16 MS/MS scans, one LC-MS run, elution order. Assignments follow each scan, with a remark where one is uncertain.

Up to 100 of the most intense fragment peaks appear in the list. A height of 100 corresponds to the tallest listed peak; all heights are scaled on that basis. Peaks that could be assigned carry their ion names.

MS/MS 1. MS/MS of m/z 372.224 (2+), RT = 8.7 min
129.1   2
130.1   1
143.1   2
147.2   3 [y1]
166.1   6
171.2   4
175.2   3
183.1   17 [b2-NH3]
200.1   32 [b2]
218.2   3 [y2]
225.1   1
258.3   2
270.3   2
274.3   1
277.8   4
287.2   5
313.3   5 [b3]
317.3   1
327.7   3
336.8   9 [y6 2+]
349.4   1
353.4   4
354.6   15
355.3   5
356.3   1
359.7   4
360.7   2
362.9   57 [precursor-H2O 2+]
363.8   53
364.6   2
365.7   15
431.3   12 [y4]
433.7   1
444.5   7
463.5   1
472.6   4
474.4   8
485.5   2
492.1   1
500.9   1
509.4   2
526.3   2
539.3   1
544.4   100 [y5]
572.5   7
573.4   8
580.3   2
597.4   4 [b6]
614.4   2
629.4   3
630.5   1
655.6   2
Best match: AQLNVAK
Reliability: 0.95

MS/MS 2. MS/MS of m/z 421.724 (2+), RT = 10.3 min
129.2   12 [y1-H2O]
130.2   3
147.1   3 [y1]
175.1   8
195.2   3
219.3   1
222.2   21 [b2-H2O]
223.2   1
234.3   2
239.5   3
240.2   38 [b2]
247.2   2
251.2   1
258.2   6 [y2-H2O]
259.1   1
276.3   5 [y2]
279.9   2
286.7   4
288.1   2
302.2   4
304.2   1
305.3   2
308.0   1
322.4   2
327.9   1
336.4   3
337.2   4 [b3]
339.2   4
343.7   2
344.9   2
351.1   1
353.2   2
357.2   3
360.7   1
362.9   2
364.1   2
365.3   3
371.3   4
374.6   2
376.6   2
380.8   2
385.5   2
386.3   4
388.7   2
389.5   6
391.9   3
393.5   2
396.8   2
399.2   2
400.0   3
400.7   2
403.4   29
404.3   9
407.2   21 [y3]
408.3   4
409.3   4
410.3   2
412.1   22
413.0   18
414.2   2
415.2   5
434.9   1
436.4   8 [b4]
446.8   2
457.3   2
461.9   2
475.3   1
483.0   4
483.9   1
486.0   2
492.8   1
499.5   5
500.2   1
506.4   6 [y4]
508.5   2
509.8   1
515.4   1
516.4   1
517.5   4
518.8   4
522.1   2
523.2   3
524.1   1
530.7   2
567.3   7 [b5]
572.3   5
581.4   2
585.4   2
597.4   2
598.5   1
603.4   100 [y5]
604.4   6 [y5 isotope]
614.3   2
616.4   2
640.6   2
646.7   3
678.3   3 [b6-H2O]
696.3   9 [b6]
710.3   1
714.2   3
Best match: (pyro)-QKPVMEK
Reliability: 0.80

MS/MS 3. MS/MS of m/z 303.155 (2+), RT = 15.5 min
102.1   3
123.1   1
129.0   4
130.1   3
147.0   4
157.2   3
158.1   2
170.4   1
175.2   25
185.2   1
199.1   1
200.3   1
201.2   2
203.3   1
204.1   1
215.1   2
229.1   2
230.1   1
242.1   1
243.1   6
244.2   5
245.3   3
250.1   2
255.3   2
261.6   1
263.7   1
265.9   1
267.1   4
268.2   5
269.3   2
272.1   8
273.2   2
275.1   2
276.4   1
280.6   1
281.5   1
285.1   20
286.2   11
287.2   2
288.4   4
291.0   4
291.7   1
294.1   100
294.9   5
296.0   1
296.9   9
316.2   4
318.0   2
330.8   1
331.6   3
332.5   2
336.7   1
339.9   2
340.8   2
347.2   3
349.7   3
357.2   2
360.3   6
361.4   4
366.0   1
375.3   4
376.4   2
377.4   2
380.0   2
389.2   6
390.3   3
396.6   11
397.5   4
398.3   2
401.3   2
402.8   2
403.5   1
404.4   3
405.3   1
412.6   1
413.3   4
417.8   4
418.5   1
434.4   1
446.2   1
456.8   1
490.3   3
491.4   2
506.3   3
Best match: no reliable match

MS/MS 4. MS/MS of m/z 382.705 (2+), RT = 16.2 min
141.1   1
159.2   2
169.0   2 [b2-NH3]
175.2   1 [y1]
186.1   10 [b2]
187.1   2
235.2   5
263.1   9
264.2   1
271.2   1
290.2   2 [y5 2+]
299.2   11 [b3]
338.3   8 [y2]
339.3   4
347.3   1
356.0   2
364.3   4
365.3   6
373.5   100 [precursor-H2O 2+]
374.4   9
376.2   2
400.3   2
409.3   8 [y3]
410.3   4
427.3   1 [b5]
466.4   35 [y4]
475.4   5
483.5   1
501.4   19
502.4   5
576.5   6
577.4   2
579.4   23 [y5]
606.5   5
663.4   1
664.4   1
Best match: ANLGAYR
Reliability: 0.95

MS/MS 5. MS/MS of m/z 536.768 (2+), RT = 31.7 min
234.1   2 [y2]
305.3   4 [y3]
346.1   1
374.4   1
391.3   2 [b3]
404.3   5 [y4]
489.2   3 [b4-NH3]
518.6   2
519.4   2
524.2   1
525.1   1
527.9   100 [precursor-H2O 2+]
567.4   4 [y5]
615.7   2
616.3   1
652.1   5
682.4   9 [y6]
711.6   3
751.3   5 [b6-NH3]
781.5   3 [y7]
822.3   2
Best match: QYVDYVASK
Reliability: 0.98

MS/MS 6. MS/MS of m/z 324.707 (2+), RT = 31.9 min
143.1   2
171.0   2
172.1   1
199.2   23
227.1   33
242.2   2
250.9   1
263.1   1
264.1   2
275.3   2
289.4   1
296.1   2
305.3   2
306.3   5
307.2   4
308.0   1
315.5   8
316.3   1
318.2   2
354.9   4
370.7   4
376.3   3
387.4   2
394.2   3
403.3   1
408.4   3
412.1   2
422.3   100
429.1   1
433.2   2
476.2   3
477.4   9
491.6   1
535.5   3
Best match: not identified

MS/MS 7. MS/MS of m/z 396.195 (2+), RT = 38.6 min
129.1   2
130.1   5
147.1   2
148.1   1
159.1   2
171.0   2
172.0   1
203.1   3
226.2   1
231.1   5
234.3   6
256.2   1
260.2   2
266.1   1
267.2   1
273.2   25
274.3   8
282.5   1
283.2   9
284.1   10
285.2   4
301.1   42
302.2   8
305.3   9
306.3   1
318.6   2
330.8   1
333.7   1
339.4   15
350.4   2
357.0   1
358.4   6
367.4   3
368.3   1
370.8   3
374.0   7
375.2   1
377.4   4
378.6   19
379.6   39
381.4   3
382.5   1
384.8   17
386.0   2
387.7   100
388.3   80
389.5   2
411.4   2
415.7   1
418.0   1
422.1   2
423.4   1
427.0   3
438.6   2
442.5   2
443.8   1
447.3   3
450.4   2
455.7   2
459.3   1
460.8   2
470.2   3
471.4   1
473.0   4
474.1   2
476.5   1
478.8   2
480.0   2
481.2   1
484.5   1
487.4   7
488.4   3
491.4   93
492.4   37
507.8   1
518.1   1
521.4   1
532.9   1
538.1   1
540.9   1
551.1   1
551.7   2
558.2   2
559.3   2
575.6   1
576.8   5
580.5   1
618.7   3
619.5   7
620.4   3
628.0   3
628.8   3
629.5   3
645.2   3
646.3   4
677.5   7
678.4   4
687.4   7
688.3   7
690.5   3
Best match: no peptide assigned

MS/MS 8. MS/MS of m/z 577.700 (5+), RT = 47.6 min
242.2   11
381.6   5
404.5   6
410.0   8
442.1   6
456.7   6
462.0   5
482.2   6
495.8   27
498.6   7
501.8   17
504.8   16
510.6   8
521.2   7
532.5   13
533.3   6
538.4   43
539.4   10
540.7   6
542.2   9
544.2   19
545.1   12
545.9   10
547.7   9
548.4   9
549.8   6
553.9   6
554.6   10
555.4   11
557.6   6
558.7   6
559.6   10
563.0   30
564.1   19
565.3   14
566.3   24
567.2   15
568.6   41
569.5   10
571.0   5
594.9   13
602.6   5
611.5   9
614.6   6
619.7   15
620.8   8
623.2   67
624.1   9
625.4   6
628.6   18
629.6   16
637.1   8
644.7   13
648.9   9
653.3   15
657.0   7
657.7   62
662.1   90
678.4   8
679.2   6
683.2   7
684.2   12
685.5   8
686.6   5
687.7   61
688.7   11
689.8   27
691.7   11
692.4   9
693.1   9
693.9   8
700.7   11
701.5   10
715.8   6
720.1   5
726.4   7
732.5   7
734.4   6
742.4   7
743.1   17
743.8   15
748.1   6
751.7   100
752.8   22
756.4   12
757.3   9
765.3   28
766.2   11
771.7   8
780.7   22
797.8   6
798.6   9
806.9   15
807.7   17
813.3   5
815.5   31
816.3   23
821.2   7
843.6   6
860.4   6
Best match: unidentified

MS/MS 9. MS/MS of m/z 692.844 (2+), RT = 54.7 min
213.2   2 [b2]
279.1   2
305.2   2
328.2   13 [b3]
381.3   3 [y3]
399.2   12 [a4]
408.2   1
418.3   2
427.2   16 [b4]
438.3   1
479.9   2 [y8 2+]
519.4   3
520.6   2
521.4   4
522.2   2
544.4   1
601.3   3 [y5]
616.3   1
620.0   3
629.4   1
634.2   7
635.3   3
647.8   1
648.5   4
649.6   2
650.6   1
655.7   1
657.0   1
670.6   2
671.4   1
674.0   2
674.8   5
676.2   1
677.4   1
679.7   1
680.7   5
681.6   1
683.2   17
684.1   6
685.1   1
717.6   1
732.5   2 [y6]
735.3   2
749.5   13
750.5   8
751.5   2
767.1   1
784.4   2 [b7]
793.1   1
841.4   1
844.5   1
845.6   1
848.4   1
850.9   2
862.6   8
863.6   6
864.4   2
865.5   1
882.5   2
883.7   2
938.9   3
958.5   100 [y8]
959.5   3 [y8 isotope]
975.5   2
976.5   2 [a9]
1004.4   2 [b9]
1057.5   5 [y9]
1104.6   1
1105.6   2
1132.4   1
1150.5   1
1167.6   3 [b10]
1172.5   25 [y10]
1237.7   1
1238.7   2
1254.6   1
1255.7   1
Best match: LVDVPEMGYYAK
Reliability: 0.99

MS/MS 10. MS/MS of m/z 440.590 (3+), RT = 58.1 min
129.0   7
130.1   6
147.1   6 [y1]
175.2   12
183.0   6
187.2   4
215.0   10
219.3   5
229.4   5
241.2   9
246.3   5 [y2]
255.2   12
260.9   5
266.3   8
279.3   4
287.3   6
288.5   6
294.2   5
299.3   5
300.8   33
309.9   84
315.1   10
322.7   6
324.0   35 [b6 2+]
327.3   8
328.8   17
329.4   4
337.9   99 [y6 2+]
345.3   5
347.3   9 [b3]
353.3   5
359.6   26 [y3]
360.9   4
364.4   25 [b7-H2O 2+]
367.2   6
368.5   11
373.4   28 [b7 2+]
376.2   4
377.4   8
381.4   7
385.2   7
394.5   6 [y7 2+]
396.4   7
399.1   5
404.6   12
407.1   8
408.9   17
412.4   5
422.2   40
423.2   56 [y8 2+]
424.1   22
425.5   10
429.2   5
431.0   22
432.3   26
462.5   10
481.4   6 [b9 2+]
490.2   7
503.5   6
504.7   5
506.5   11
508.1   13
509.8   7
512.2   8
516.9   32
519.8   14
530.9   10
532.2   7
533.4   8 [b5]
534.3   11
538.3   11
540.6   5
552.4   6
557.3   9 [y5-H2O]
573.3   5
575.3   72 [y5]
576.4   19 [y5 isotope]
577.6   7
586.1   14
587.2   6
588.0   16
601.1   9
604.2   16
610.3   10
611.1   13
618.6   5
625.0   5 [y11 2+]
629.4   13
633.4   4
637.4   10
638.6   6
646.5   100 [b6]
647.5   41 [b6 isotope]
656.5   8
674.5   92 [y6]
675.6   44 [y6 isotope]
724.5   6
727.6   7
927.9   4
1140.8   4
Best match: AKFEGIVESLVK
Reliability: 0.90

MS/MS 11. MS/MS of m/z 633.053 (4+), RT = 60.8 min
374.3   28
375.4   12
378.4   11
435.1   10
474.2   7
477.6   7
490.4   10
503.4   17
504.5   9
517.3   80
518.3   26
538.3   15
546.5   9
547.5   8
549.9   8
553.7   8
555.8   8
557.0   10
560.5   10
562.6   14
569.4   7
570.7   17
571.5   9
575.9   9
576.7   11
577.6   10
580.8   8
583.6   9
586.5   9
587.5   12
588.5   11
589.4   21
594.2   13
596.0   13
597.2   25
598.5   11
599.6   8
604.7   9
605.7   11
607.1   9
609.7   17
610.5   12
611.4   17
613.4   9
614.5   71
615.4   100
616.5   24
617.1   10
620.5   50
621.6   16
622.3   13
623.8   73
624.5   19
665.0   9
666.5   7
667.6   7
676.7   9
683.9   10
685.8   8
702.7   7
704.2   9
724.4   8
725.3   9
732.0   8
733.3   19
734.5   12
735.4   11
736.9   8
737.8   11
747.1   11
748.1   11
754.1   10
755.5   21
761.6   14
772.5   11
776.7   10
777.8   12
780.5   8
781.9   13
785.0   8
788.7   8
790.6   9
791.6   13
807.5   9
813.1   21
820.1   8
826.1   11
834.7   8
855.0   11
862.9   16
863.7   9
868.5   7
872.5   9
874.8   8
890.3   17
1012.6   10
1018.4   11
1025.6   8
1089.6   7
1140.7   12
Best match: unassigned

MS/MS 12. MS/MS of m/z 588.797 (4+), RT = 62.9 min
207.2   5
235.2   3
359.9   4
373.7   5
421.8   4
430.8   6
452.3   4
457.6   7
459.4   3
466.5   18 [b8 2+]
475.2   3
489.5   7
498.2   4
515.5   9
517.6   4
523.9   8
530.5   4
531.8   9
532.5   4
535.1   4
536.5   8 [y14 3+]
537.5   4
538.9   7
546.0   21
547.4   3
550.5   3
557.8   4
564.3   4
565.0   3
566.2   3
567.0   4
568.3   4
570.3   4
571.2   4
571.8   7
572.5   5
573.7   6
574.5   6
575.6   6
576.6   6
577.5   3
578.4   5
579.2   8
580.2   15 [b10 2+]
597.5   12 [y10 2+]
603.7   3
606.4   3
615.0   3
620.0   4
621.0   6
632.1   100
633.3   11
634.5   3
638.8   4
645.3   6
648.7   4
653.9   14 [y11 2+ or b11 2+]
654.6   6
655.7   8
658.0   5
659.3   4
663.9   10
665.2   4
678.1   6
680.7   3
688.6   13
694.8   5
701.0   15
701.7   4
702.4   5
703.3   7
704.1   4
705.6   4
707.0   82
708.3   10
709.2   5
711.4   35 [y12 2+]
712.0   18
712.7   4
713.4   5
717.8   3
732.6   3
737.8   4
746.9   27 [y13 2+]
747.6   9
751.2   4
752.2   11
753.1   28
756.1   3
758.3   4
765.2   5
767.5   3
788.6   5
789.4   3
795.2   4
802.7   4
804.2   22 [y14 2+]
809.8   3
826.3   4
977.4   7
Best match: ARFEELNADLFRGTMEPVEK
Reliability: 0.90

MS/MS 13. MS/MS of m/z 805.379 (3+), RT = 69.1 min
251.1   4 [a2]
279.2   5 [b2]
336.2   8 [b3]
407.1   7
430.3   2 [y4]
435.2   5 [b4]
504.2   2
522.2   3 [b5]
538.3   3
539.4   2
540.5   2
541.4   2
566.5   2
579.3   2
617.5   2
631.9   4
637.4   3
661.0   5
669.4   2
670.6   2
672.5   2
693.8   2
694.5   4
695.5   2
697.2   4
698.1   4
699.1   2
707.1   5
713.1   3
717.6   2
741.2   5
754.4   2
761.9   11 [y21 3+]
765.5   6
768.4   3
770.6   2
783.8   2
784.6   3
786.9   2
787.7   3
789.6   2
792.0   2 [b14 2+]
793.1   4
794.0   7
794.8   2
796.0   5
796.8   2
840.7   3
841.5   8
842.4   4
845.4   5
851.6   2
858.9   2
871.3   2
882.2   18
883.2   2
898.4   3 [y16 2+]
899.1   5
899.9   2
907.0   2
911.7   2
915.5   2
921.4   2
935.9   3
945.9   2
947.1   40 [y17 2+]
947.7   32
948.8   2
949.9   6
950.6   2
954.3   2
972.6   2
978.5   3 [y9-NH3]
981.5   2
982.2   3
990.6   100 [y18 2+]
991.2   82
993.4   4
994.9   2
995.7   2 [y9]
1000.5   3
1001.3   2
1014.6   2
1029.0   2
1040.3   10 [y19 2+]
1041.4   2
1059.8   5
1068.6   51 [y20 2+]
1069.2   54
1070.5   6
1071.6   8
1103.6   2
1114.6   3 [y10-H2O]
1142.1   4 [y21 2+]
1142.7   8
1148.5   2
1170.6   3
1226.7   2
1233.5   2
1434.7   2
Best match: MFGVSPDNSFVTHYDTADGIIK
Reliability: 0.99

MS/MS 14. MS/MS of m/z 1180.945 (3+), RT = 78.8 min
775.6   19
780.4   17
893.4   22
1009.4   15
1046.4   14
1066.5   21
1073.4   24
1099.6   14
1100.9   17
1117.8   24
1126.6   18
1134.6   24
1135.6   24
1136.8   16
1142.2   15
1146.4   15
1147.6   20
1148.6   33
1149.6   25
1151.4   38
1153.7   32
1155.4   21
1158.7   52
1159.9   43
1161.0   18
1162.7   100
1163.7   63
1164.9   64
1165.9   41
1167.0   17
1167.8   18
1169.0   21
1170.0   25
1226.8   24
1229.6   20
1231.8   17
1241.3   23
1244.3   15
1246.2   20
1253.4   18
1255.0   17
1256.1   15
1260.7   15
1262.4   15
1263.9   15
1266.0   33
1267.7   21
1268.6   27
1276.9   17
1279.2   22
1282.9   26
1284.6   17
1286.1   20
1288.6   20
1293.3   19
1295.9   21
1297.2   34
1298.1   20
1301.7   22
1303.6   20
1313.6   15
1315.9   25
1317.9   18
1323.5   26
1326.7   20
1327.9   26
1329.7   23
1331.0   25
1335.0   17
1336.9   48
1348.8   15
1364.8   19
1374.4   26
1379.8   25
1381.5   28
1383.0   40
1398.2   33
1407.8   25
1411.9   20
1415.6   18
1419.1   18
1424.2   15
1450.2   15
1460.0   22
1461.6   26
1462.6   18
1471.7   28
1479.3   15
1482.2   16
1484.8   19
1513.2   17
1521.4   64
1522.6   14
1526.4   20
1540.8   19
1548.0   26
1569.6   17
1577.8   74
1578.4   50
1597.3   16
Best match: not identified

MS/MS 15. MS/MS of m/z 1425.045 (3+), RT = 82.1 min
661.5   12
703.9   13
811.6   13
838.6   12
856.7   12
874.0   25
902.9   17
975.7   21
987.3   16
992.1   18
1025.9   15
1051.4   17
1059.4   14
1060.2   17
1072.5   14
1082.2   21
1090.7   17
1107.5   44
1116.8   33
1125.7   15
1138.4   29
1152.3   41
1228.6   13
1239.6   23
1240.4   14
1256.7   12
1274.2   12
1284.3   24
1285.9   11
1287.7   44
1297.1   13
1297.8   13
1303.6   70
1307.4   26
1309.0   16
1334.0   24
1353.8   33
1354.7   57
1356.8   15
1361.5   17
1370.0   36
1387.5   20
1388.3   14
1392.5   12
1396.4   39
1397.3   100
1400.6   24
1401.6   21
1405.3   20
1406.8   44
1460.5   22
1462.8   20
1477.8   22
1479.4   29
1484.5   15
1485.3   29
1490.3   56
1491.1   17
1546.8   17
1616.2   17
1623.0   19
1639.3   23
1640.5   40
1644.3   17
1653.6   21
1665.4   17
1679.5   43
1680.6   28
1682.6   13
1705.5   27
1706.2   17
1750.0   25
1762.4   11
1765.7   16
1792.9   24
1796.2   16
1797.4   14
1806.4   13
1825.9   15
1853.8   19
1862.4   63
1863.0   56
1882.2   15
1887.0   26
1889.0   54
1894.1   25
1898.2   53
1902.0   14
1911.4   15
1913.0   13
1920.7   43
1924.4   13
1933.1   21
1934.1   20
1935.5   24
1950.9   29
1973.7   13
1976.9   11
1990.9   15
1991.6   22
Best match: no peptide assigned

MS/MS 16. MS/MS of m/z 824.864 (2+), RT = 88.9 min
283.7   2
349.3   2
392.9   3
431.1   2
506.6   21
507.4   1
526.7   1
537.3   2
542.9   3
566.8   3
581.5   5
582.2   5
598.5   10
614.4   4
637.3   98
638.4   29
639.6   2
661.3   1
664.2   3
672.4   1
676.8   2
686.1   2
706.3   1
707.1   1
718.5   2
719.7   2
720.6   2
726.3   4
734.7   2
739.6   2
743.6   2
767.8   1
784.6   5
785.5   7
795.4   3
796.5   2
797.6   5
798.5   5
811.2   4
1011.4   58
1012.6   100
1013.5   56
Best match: no peptide assigned

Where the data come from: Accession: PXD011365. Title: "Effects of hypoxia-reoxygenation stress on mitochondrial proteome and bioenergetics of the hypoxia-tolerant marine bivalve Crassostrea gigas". The analysed material came from Magallana gigas. The sample: material: gill mitochondria. Protease: trypsin. The fragmentation method was CID. Fragments were measured at unit resolution, so match them within 0.5 m/z.